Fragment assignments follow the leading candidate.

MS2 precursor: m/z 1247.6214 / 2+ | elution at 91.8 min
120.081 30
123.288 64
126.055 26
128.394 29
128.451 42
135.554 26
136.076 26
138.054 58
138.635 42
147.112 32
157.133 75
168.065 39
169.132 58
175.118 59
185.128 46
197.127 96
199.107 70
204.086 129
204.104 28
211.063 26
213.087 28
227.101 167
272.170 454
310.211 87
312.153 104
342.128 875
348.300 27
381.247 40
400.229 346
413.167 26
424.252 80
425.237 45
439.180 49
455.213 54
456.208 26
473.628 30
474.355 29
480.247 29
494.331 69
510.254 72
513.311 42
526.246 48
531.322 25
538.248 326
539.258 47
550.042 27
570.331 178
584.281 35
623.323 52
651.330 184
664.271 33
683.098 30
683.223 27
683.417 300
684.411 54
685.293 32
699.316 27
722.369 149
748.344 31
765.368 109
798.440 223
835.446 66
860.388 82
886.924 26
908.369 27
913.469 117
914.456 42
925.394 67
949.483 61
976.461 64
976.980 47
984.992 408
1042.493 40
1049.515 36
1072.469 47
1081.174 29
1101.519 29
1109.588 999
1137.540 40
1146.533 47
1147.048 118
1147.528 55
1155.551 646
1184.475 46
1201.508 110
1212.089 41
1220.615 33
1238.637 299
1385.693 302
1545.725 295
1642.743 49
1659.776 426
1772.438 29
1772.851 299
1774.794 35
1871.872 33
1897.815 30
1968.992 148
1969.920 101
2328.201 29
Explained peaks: 175.118 y1, 272.170 y2, 400.229 y3, 513.311 y4, 570.331 y5, 683.417 y6, 798.440 y7, 913.469 y8, 1109.588 y10, 1238.637 y11, 1385.693 y12, 1545.725 y13, 1659.776 y14, 1772.851 y15, 886.924 y15++, 1968.992 y17, 984.992 y17++, 1042.493 y18++, 1155.551 y20++, 1212.089 y21++, 185.128 b2, 526.246 b5, 722.369 b7, 835.446 b8, 949.483 b9, 1220.615 y11-H2O, 1642.743 y14-NH3, 1146.533 y20-H2O++, 1147.048 y20-NH3++, 157.133 a2, 169.132 internal-PV-CO, 197.127 internal-PV, 199.107 internal-PE-CO, 213.087 internal-DP, 227.101 internal-PE, 310.211 internal-PVL, 312.153 internal-DPV, 342.128 internal-PED, 424.252 internal-PVLN, 425.237 internal-DPVL, 439.180 internal-PEDP, 455.213 internal-LPED, 538.248 internal-PEDPV, 584.281 internal-PVLNC(cam), 651.330 internal-PEDPVL, 120.081 immonium F
First choice: ALPEDPVLNC(cam)FEPVDDLGIQPR, probability 0.99
Modifications: carbamidomethylation on C10
Mass error: +2.9 ppm
Share of listed intensity explained: 78%
Bonds covered: 18 of 21

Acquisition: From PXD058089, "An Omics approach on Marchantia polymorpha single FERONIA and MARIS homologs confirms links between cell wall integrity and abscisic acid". Taxonomy: Marchantia polymorpha. Conditions of this sample: run type: fraction series; material: thallus with rhizoids; pooled conditions: Tak-1, Tak-2, Mpfer-1, Mpmri-1; extract: strong cation exchange fractionation; fraction: SCX fraction 5. Peptides were generated by digestion with trypsin. The instrument in this experiment was Q Exactive Plus; ions were fragmented by HCD.